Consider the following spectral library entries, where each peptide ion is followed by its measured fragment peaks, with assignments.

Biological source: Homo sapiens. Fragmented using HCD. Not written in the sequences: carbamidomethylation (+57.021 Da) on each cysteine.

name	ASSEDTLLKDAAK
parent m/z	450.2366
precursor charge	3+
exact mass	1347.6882
m/e|intensity|label
110.07|78|
113.07|111|
120.08|222|
129.07|91|
129.10|666|y1-H2O+
130.09|270|y1-NH3+
131.08|342|a2+
141.10|71|
147.08|124|
147.11|494|y1+
157.06|89|
159.08|190|b2+
169.10|93|
171.08|77|
175.07|75|
175.12|316|
185.16|357|
187.14|999|
189.09|366|
199.07|110|
205.10|154|
213.16|127|
215.14|296|
217.08|393|
218.15|180|y2+
226.12|104|
242.19|94|
244.13|87|
244.17|198|
246.18|119|
282.18|123|
286.11|69|
289.19|196|y3+
307.70|77|
332.11|155|int. SED
333.22|82|
339.21|98|
353.22|133|
357.22|94|
381.25|71|
386.21|92|
404.21|279|y4+
418.76|129|
430.25|92|
430.27|111|
433.16|70|
452.29|102|
487.79|75|
532.32|391|
543.30|116|
595.83|130|
614.40|233|
616.36|162|
645.35|104|
645.41|412|
685.38|85|
685.44|275|
687.34|150|
687.40|541|
758.50|188|
786.47|84|
800.49|79|
859.55|108|
974.60|114|
Certainty: near certain, 99%

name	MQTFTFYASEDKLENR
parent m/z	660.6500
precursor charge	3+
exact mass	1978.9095
m/e|intensity|label
110.07|191|
120.08|546|immonium F
129.10|207|
136.08|567|immonium Y
149.08|545|
159.09|91|
167.08|97|
175.12|317|y1+
207.12|96|
212.11|163|
221.13|878|int. TF-CO
226.06|118|
231.12|193|int. TF-H2O
243.08|545|b2-NH3+
249.13|507|int. TF
249.16|184|
260.11|623|b2+
272.14|172|y2-NH3+
282.10|121|
283.15|191|int. FY-CO
289.17|701|y2+
311.14|137|int. FY
314.15|118|
326.12|90|
332.17|353|int. TFT-H2O
343.15|156|b3-H2O+
350.18|130|int. TFT
361.16|171|b3+
378.19|146|
387.72|95|y6++
412.20|102|int. TFY
418.21|286|y3+
443.20|236|
451.24|93|
461.21|106|
479.24|122|
495.75|157|y8++
531.30|570|y4+
531.78|134|
557.33|216|
590.27|97|
612.81|463|y10++
616.36|131|
685.39|248|
686.33|329|y11++
736.87|334|y12++
745.40|143|
774.42|417|y6+
786.48|140|
810.40|118|y13++
810.90|167|y13++ 13C
860.93|172|y14++
903.47|277|y7+
907.43|100|
907.95|101|
916.94|105|
973.49|103|
990.50|897|y8+
1043.53|95|y9-H2O+
1044.52|127|y9-NH3+
1061.54|999|y9+
1224.60|651|y10+
1371.67|176|y11+
1472.74|155|y12+
Certainty: near certain, 99%

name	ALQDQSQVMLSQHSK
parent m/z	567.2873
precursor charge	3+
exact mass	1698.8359
m/e|intensity|label
110.07|72|immonium H
129.10|50|y1-H2O+
147.11|56|y1+
157.13|999|a2+
185.13|295|b2+
198.09|52|int. QS-H2O
216.10|141|int. QS
226.08|78|
227.07|100|
234.15|152|y2+
242.15|52|int. LQ
244.09|274|int. QD
313.18|56|b3+
315.17|55|int. SQV
327.13|50|
331.13|61|int. DQS
350.19|53|y6++
355.13|161|
371.21|197|y3+
372.15|95|int. QDQ
415.72|93|y7++
424.15|72|
441.17|87|
442.16|81|
459.19|84|int. QDQS
498.22|50|
499.27|78|y4+
499.91|53|
500.25|67|
520.77|51|y9-NH3++
546.27|92|
552.20|58|
558.25|59|
569.24|59|
570.22|104|
572.80|123|y10++
586.30|636|y5+
587.31|145|
605.32|57|
627.82|117|y11-H2O++
628.31|155|y11-NH3++
645.33|63|
669.29|178|
676.33|64|
676.83|80|
681.37|55|y6-H2O+
685.33|54|y12-H2O++
686.31|90|
694.34|209|y12++
699.38|632|y6+
740.85|104|
741.35|128|
749.36|263|y13-H2O++
749.86|501|y13-NH3++
758.37|209|y13++
771.37|70|b7+
812.41|58|y7-H2O+
830.42|795|y7+
870.43|51|b8+
929.49|379|y8+
931.48|66|
1040.54|49|
1057.56|80|y9+
1144.58|182|y10+
Certainty: near certain, 99%

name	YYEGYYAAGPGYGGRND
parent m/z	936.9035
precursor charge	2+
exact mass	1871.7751
m/e|intensity|label
110.07|127|
120.08|89|
129.10|143|
136.08|999|immonium Y
137.12|99|
147.11|102|
159.09|104|
175.12|87|
201.12|60|
205.10|72|
218.15|64|
239.11|88|
254.12|64|
258.11|71|
258.13|72|
292.13|75|
293.11|95|int. YE
299.14|599|a2+
318.18|169|
327.13|219|b2+
329.15|104|
350.13|215|int. YEG
384.16|63|int. GYY
387.16|117|y3-NH3+
403.16|58|
404.19|84|
405.21|59|
417.18|135|
421.17|74|
423.26|147|
445.17|89|
468.18|67|
485.20|92|a4+
492.21|65|
495.19|60|b4-H2O+
513.20|112|b4+
515.23|148|
518.23|151|y5+
534.30|71|
551.32|83|
563.27|71|
631.24|67|
633.27|68|
648.27|73|
650.29|64|
678.29|115|
680.36|109|
791.37|75|
818.34|82|y8-NH3+
835.37|287|y8+
875.36|87|y9-NH3+
892.39|556|y9+
920.45|81|
951.43|85|
963.43|473|y10+
965.42|70|
1034.47|472|y11+
1109.50|97|
1180.51|88|y12-NH3+
1197.53|392|y12+
1360.59|73|y13+
1417.61|176|y14+
1455.64|79|
1546.65|86|y15+
Certainty: near certain, 99%

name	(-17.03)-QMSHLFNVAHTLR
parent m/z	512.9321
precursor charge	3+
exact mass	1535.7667
m/e|intensity|label
110.07|595|immonium H
120.08|514|immonium F
129.10|327|
130.09|49|
136.08|332|
143.12|105|int. VA-CO
147.11|91|
158.09|85|y1-NH3+
167.08|126|
171.11|46|int. VA
171.15|125|
173.13|106|
175.12|689|y1+
183.15|52|
186.12|43|y3-H2O++
187.14|160|int. TL-CO
197.10|53|int. SH-CO
197.13|49|int. TL-H2O
199.14|49|
201.12|120|
209.10|103|int. AH
211.15|116|
215.14|53|int. TL
225.10|97|int. SH
239.11|113|int. HT
249.16|155|
251.15|92|int. HL
254.65|145|y4-H2O++
262.12|120|int. FN
263.66|183|y4++
277.15|49|
288.20|153|y2+
299.14|81|
299.18|50|y5++
322.19|44|
389.25|415|y3+
421.17|47|
439.18|310|a4+
449.16|111|b4-H2O+
467.17|534|b4+
479.27|51|y8++
495.29|46|
508.30|227|y4-H2O+
509.29|81|y4-NH3+
526.31|999|y4+
535.80|48|
552.25|200|
580.25|513|b5+
597.35|618|y5+
607.34|50|
694.44|100|
696.42|132|y6+
699.34|45|
727.33|328|b6+
750.41|118|
784.44|84|
807.53|85|
810.46|98|y7+
813.37|52|a7+
841.37|681|b7+
912.44|42|a8+
940.44|216|b8+
957.54|43|y8+
1011.47|43|b9+
Certainty: near certain, 99%

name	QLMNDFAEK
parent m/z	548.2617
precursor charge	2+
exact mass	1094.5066
m/e|intensity|label
101.07|213|a1+
101.11|64|immonium K
102.06|152|immonium E
104.05|668|immonium M
110.07|536|
120.08|575|immonium F
129.07|157|
129.10|999|y1-H2O+
130.09|500|y1-NH3+
136.08|101|
141.07|119|
147.11|617|y1+
159.09|127|
159.11|133|
169.13|114|
170.06|104|
173.13|122|
187.11|68|
196.14|477|
197.13|565|
201.12|66|
207.11|66|
209.14|145|
214.15|344|a2+
217.13|81|
223.15|328|
224.14|225|b2-H2O+
225.12|72|b2-NH3+
230.08|63|int. ND
237.14|129|
240.13|143|
242.15|88|b2+
246.09|73|int. MN
251.15|316|
257.16|72|
258.14|336|y2-H2O+
275.17|88|
276.16|204|y2+
290.16|67|
334.14|67|int. DFA
347.19|282|y3+
356.16|74|b3-NH3+
361.12|119|int. MND
373.19|95|b3+
377.15|123|int. NDF
469.22|65|b4-H2O+
494.26|304|y4+
519.29|300|
539.25|456|prec-H2O++
541.30|73|
579.32|178|
584.25|304|b5-H2O+
585.24|165|b5-NH3+
609.29|250|y5+
706.31|146|y6-NH3+
723.33|451|y6+
731.32|135|b6-H2O+
802.35|120|b7-H2O+
847.47|222|
854.37|440|y7+
856.41|200|
909.46|67|
931.40|73|b8-H2O+
969.51|173|
Certainty: near certain, 99%